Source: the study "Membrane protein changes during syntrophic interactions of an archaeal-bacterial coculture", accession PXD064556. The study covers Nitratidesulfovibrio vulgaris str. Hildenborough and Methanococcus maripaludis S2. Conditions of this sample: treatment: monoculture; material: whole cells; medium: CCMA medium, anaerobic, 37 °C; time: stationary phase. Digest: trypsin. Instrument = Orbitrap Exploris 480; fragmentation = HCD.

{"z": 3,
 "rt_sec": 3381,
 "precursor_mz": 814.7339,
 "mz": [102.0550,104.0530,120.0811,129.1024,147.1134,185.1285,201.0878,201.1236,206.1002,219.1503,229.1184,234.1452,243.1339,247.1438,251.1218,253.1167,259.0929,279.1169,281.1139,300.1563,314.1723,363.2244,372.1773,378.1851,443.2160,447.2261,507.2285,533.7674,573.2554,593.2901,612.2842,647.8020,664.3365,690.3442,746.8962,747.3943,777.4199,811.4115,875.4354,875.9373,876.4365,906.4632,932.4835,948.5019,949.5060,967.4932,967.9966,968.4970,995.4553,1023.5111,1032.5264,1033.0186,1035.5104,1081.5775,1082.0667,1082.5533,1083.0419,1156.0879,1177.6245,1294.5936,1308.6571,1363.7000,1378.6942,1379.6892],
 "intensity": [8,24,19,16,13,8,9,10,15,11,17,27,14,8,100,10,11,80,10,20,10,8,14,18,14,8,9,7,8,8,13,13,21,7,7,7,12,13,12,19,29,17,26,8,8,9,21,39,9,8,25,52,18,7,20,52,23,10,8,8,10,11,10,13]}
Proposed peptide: VSEDAAKM[+15.9949]FVEALEEIAM[+15.9949]DIAK [90%]
Mods: oxidation on M8 and oxidation on M18
Theoretical neutral mass: 2441.1706 Da
Intensity explained: 20%
Bonds covered: 10 of 21
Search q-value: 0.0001
Order not fixed by the main ion series: V1-A6, K7-F9, V10-E11, M18-A21
Peak assignments: 104.0530 Imm-M; 664.3365 y6; 120.0811 Imm-F; 1035.5104 y9; 906.4632 y8; 129.1024 y1-H2O; 147.1134 y1; 612.2842 b11^2+; 647.8020 b12^2+; 777.4199 y7; 201.1236 y2-NH3; 995.4553 b9; 1294.5936 b12; 102.0550 Imm-E; 573.2554 b6; 593.2901 y5